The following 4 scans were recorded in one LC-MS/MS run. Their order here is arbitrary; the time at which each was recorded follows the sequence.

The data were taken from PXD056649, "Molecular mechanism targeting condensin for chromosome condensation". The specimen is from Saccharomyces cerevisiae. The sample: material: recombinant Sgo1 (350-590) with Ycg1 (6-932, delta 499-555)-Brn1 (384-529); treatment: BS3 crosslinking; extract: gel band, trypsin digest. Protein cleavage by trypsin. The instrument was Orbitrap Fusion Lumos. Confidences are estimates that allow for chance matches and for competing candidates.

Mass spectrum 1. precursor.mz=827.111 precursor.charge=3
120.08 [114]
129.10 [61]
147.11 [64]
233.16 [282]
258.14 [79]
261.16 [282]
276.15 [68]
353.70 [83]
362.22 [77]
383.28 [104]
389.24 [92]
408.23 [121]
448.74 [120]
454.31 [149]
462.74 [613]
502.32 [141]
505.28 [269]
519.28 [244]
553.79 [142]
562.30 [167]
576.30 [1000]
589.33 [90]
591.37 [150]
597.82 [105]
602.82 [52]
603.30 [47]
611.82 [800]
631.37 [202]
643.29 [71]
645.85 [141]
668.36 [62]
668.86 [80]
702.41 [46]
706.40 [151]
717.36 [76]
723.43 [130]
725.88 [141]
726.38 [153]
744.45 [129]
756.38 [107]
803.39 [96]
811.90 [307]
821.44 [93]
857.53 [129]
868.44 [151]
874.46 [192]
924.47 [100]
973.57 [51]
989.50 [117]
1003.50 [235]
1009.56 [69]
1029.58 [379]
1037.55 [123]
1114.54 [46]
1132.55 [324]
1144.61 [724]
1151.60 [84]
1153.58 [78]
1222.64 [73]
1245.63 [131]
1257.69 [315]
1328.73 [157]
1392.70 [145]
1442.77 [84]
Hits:
- RLIAHDW[+31.9898]LNALDGDLIELLEK | 0.90
Annotated peaks: y_1 +K = 147.11, y_2 +E = 276.15, y_3 +L = 389.24, y_4 +L = 502.32, y_5 +E = 631.37, y_6 +I = 744.45, y_7 +L = 857.53, y_9 +GD = 1029.58, y_10 +D = 1144.61, y_11 +L = 1257.69, y_12 +A = 1328.73, y_13 +N = 1442.77, b_3 +RLI = 383.28, b_4 +A = 454.31, b_5 +H = 591.37, b_6 +D = 706.40, b_6++ = 353.70, b_7 +W[+31.9898] = 924.47, b_7++ = 462.74, b_8 +L = 1037.55, b_8++ = 519.28, b_9 +N = 1151.60, b_9++ = 576.30, b_10 +A = 1222.64, b_10++ = 611.82, b_11++ +L = 668.36, b_12++ +D = 725.88, b_14++ +GD = 811.90, b_15++ +L = 868.44, b_17++ +IE = 989.50, y_1-H2O = 129.10, y_2-H2O = 258.14, b_10-H2O++ = 602.82, b_10-NH3++ = 603.30, b_12-NH3++ = 717.36, b_14-NH3++ = 803.39, a_8 = 1009.56, precursor-NH3+++ = 821.44, b_11++ isotope = 668.86, b_12++ isotope = 726.38
tR = 117.7 min

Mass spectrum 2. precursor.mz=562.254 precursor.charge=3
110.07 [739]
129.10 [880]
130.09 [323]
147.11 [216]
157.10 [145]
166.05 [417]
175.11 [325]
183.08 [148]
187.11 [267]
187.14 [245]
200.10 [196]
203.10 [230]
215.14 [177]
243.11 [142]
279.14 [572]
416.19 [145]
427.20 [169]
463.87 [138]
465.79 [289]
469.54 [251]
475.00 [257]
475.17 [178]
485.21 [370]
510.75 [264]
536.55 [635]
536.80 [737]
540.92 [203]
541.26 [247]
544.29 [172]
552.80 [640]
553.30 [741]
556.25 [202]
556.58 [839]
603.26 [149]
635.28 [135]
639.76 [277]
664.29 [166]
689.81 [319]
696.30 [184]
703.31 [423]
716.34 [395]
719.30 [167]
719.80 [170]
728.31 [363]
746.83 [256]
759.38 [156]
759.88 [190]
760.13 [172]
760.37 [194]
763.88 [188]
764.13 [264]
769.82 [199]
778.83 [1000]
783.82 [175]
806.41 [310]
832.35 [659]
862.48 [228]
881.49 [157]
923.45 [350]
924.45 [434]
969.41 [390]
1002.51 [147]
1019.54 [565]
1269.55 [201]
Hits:
- KTEDEIHEDTAHLM[+15.9949] | 0.99
Annotated peaks: y_1 +M[+15.9949] = 166.05, y_2 +L = 279.14, y_3 +H = 416.19, y_6 +DTA = 703.31, y_7 +E = 832.35, y_8 +H = 969.41, y_8++ = 485.21, y_12++ = 728.31, y_13++ +T = 778.83, b_5 = 603.26, b_6 +I = 716.34, b_7++ +H = 427.20, b_11 = 1269.55, b_11++ = 635.28, y_2-CH4SO = 215.14, y_12-CH4SO++ = 696.30, y_12-H2O++ = 719.30, y_13-CH4SO++ = 746.83, y_13-H2O++ = 769.82, precursor-CH4SO+++ = 540.92, precursor-H2O+++ = 556.25, precursor-NH3+++ = 556.58, TEDE internal = 475.17, imm H = 110.07, precursor-CH4SO+++ isotope = 541.26, y_12-H2O++ isotope = 719.80
tR = 43.1 min

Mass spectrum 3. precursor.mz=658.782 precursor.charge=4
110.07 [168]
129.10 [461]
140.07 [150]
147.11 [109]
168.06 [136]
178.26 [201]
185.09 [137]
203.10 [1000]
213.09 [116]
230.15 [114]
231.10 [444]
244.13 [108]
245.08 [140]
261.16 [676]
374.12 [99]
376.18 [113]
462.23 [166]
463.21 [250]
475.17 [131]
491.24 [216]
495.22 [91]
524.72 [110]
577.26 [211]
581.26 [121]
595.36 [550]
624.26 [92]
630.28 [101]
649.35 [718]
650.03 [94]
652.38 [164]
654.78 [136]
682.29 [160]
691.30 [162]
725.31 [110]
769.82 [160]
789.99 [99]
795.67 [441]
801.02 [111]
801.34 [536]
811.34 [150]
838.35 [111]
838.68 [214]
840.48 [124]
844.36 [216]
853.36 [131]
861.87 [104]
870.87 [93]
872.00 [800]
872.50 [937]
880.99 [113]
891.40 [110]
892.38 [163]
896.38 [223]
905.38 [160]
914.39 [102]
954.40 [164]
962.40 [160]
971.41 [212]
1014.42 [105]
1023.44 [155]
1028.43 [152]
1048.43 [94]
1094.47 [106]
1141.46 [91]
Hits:
- TEDEIHEDTAHLM[+15.9949]TTSNNNSN[+0.9840]NK | 0.85
- TEDEIHEDTAHLM[+15.9949]TTSNNN[+0.9840]SNNK | 0.10
Annotated peaks for the leading candidate: y_1 +K = 147.11, y_2 +N = 261.16, y_3 +N[+0.9840] = 376.18, y_4 +S = 463.21, y_5 +N = 577.26, y_6 +N = 691.30, y_8 +SN = 892.38, y_10 +TT = 1094.47, y_17++ = 954.40, y_18+++ +H = 682.29, y_21+++ +DEI = 801.34, y_22+++ +E = 844.36, b_2 +TE = 231.10, b_4 +DE = 475.17, b_6 +IH = 725.31, b_10 = 1141.46, b_13++ +HLM[+15.9949] = 769.82, b_15++ +TT = 870.87, b_16++ +S = 914.39, b_17++ +N = 971.41, b_18++ +N = 1028.43, y_1-H2O = 129.10, y_2-NH3 = 244.13, y_18-NH3++ = 1014.42, b_2-H2O = 213.09, b_14-H2O++ = 811.34, b_15-H2O++ = 861.87, b_16-H2O++ = 905.38, b_17-H2O++ = 962.40, a_2 = 203.10, ED internal = 245.08, EDE internal = 374.12, DEIH internal = 495.22, imm H = 110.07
tR = 45.9 min

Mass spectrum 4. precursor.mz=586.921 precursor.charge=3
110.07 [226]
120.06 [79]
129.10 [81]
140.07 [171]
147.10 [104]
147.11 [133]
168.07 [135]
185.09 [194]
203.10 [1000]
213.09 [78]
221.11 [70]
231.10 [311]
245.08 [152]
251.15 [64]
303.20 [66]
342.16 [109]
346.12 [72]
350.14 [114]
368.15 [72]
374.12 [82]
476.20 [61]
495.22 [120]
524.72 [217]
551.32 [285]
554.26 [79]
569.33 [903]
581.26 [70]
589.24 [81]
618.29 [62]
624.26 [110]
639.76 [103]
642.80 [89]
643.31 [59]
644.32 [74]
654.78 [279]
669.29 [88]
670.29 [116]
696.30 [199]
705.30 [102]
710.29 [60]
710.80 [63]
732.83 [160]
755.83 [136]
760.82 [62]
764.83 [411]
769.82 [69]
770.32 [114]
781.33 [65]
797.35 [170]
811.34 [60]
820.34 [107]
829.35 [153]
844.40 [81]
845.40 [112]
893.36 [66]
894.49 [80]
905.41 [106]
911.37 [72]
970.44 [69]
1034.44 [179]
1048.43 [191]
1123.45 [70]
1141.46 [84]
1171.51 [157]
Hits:
- TEDEIHEDTAHLM[+15.9949]TT | 0.99
Annotated peaks: y_1 +T = 120.06, y_2 +T = 221.11, y_3 +M[+15.9949] = 368.15, y_5 +HL = 618.29, y_8 +DTA = 905.41, y_9 +E = 1034.44, y_10 +H = 1171.51, y_11++ +I = 642.80, y_13++ +DE = 764.83, y_14++ +E = 829.35, b_2 +TE = 231.10, b_3 +D = 346.12, b_10 = 1141.46, b_11++ +H = 639.76, b_12++ +L = 696.30, b_13++ +M[+15.9949] = 769.82, b_14++ +T = 820.34, y_3-H2O = 350.14, y_9-CH4SO = 970.44, y_13-CH4SO++ = 732.83, y_13-H2O++ = 755.83, y_14-CH4SO++ = 797.35, b_2-H2O = 213.09, b_10-H2O = 1123.45, b_13-H2O++ = 760.82, b_14-H2O++ = 811.34, a_2 = 203.10, ED internal = 245.08, IH internal = 251.15, EDE internal = 374.12, DEIH internal = 495.22, imm H = 110.07, b_13++ isotope = 770.32
tR = 52.7 min